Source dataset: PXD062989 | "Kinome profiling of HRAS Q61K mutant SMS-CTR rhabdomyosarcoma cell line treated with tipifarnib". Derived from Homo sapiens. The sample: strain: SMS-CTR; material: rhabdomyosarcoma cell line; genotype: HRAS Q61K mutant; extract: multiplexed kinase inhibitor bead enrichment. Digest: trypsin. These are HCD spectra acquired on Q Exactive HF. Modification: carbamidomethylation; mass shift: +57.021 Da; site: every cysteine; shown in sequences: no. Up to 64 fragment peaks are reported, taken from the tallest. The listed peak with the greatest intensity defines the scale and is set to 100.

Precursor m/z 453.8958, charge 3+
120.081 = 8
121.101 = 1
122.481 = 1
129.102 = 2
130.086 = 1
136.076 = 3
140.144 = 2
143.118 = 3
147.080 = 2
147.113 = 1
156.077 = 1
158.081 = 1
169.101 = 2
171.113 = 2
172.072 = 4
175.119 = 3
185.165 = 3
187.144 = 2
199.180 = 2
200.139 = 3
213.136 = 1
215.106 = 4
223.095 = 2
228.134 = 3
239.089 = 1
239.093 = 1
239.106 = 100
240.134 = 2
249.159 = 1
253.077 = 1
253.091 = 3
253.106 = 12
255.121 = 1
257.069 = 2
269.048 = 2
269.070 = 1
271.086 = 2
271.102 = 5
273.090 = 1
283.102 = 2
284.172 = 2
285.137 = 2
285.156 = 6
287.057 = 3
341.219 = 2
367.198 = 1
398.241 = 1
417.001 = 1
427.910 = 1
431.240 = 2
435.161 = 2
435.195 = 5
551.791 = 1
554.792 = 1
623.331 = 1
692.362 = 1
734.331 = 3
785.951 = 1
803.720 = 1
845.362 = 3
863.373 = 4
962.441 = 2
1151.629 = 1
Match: LGNLVEGMDFHK
Estimated confidence: 99%
Also possible: n/a
Calculated monoisotopic mass: 1358.6653 Da
Error: +0.2 ppm
Intensity explained: 16%
Observed mass: 1358.666 Da
Cleavage: one end was not made by the enzyme
Order taken from the database: L1-G2, G7-D9
Annotation:
147.113 y1
284.172 y2
431.240 y3
734.331 y6
863.373 y7
962.441 y8
171.113 b2
285.156 b3
398.241 b4
129.102 y1-H2O
130.086 y1-NH3
845.362 y7-H2O
143.118 a2
120.081 F immonium